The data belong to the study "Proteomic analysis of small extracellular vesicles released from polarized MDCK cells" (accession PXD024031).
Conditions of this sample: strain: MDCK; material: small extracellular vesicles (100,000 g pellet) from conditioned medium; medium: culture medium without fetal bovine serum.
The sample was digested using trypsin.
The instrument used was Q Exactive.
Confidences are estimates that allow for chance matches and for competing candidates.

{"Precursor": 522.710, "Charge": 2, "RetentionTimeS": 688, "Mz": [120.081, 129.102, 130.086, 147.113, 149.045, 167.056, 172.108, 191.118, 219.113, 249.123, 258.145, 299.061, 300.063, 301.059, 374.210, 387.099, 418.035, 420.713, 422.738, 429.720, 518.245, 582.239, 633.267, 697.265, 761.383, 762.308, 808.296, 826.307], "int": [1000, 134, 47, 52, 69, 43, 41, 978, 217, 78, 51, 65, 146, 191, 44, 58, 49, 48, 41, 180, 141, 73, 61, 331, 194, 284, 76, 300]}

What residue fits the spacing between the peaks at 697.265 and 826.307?
Difference 129.042, in line with glutamate (E) (residue mass 129.043).

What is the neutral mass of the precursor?
Subtract 1.00728 from the m/z and multiply the result by 2: 1043.405 Da.

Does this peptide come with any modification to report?
Yes. Modification entry: carbamidomethylation on C5 and oxidation on M6.

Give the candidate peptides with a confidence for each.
{"AFEDC[Carbamidomethyl]M[Oxidation]QK": "very high, 99%"}

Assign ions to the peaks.
imm. F 120.081 | a2 191.118 | y5 697.265 | y6 826.307 | y6-CH4SO 762.308 | b2 219.113 | y1-H2O 129.102 | y6-H2O 808.296 | y4 582.239 | y5-CH4SO 633.267 | y1 147.113 | y2-NH3 258.145 | y1-NH3 130.086